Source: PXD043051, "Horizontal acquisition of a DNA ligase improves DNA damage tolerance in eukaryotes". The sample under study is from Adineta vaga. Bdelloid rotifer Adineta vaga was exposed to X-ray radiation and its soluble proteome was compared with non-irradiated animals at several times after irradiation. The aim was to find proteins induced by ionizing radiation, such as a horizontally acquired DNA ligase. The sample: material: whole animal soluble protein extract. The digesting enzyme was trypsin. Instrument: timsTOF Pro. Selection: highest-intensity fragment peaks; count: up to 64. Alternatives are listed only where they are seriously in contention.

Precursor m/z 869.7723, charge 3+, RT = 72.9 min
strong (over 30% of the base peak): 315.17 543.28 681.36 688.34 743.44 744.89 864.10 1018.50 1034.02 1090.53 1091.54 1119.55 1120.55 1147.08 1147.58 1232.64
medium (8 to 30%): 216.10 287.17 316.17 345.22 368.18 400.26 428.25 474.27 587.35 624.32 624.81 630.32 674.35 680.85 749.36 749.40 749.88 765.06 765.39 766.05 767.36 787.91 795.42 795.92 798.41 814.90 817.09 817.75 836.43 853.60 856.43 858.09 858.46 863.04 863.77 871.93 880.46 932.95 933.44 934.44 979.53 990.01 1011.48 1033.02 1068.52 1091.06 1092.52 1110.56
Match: TGGVLDSHLVMHQLTC[Carbamidomethyl]N[Deamidated]GVLEGIR - almost certain
Mods: carbamidomethylation on C16 and deamidation on N17 | Formula: C110H183N33O36S2 | Monoisotopic mass: 2606.2945 Da | Mass error: +0.2 ppm | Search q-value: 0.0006 | Measured neutral mass: 2606.295 Da
Explained peaks: 744.89 b14++, 688.34 b13++, 864.10 parent-NH3+++, 1147.58 y20++ isotope, 1120.55 y10 isotope, 1119.55 y10, 1018.50 y9, 743.44 y7, 315.17 b4, 1090.53 y19++, 543.28 b6, 1147.08 y20++, 1232.64 y11, 681.36 y12++ isotope, 817.09 y22+++, 1033.02 y18++, 979.53 b10, 587.35 y5, 795.92 b15++ isotope, 680.85 y12++, 400.26 a5, 474.27 y4, 216.10 b3, 1110.56 b11, 795.42 b15++, 858.46 y8, 287.17 a4, 814.90 y14++, 624.32 b12++, 749.36 y13++, 880.46 b9, 863.77 parent-H2O+++, 767.36 b8, 630.32 b7, 345.22 y3, 428.25 b5, 932.95 b17++